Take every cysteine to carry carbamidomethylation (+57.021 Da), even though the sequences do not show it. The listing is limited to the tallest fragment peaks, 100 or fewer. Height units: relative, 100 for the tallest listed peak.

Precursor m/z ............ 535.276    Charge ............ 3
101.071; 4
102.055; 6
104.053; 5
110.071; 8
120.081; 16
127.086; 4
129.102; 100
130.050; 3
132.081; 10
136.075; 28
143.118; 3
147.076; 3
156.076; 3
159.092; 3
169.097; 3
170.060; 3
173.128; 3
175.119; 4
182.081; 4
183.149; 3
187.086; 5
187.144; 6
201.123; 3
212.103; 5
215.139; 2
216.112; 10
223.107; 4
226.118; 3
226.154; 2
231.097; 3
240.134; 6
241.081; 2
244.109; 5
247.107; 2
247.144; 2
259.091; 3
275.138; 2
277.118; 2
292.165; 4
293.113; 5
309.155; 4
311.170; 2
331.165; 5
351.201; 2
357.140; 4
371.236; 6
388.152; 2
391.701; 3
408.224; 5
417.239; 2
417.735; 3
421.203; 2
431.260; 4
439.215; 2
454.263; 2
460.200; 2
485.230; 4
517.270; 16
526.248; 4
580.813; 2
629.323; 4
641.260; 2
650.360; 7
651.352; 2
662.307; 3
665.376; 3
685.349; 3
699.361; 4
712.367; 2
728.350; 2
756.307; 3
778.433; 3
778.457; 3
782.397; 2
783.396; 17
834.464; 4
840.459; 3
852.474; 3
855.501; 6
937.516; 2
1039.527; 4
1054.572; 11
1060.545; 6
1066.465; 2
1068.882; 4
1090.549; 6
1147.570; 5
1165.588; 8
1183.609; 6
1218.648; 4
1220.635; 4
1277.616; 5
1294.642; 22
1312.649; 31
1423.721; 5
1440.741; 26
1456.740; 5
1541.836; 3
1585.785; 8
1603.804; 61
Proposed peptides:
  YKEEFEKNKGKGF, very high
Mods: none
Elemental formula: C74H110N18O22
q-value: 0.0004
Protein match: LIM and SH3 domain protein 1 (Lasp1, Q61792)
Protein positions: 86-98
Species: Mus musculus
Marked peaks:
p 1603.804
y11 1312.649
imm. Y 136.075
y12 1440.741
y11-H2O 1294.642
imm. F 120.081
y9 1054.572
y10-H2O 1165.588
y6 650.360
imm. E 102.055
y10 1183.609
y12-NH3 1423.721
y4 408.224
b2 292.165
y2 223.107
y7 778.457
b2-NH3 275.138
y3 351.201
y12-NH3++ 712.367
b3 421.203

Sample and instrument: Origin (species): Mus musculus. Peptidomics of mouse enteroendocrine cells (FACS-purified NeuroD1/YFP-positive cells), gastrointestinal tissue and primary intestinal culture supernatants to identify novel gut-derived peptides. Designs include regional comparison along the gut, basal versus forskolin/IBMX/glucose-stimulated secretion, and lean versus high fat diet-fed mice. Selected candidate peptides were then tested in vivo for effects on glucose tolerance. Keep in mind that nobody digested this sample with a protease before measuring it. Tandem mass spectra were obtained on Q Exactive.